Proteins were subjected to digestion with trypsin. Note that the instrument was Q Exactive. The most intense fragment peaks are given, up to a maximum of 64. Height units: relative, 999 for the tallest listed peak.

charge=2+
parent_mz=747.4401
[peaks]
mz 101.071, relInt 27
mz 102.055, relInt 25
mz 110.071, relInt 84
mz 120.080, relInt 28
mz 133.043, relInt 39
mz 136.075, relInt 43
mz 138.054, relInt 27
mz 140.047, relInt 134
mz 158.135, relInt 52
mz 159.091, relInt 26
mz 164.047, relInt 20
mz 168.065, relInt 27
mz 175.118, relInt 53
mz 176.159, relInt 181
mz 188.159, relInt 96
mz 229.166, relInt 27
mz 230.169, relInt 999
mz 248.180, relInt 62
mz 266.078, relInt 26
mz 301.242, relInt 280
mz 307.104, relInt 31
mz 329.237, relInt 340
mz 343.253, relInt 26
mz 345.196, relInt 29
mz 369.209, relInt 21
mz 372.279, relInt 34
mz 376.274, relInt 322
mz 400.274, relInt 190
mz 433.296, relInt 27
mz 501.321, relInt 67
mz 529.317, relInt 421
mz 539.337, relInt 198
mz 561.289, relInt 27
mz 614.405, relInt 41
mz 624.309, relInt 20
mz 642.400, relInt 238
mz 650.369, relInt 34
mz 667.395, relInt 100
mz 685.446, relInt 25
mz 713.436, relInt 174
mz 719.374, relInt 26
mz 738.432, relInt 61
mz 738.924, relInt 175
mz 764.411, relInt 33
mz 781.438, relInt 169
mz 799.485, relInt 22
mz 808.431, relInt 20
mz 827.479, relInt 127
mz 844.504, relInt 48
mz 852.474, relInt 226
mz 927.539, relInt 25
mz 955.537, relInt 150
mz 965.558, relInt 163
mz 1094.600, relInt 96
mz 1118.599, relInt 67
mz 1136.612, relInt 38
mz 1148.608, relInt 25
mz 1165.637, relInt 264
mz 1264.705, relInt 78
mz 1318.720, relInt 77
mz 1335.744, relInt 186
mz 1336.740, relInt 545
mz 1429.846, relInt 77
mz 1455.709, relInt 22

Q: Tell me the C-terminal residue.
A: It is lysine (K).

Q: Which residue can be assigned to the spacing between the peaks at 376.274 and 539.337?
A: Gap of 163.063 observed, consistent with residue mass 163.063 for tyrosine (Y).

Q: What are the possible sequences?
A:
#1 [TMT6plex]-VAELANQYK[TMT6plex], 99%

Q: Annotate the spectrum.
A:
Q immonium 101.071
E immonium 102.055
Y immonium 136.075
intact tag 230.169
a1 301.242
b1 329.237
a2 372.279
y1 376.274
b2 400.274
a3 501.321
b3 529.317
y2 539.337
a4 614.405
b4 642.400
y3-NH3 650.369
y3 667.395
a5 685.446
b5 713.436
precursor-H2O²⁺ 738.432
precursor-NH3²⁺ 738.924
y4-NH3 764.411
y4 781.438
a6 799.485
b6 827.479
y5 852.474
a7 927.539
b7 955.537
y6 965.558
y7 1094.600
b8 1118.599
y8-NH3 1148.608
y8 1165.637

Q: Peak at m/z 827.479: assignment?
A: The identity of the m/z 827.479 peak is b6: the first 6 residues (VAELAN), charge 1+.

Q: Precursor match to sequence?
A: With a calculated m/z of 747.4400, the error comes to +0.1 ppm.

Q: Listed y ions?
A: y1, y2, y3, y4, y5, y6, y7 and y8.